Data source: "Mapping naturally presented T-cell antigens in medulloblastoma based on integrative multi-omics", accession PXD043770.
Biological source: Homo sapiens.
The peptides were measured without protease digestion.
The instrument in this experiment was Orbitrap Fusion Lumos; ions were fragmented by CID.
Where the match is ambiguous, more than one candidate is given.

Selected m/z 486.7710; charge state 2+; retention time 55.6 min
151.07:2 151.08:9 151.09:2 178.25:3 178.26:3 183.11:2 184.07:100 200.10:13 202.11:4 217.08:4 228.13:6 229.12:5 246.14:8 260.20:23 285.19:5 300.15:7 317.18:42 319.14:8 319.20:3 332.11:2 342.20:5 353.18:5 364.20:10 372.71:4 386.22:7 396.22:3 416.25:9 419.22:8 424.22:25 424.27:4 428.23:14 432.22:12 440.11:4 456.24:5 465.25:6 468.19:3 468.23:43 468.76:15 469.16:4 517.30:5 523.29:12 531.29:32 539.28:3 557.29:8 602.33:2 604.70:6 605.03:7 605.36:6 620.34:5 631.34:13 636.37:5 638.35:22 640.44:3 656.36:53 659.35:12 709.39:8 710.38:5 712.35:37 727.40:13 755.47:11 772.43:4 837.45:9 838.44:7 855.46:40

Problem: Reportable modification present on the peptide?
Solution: No, none to report.

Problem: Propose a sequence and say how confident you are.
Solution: EVINTVAQV
Chance of being right: 0.99
Other candidates: nothing close

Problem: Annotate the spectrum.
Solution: [(228.13, "y2-H2O"), (229.12, "b2"), (246.14, "y2"), (300.15, "y3-NH3"), (317.18, "y3"), (342.20, "b3"), (416.25, "y4"), (456.24, "b4"), (517.30, "y5"), (539.28, "b5-H2O"), (557.29, "b5"), (631.34, "y6"), (638.35, "b6-H2O"), (656.36, "b6"), (709.39, "b7-H2O"), (727.40, "b7"), (837.45, "b8-H2O"), (838.44, "b8-NH3"), (855.46, "b8")]

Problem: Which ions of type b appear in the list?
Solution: b2, b3, b4, b5, b6, b7 and b8.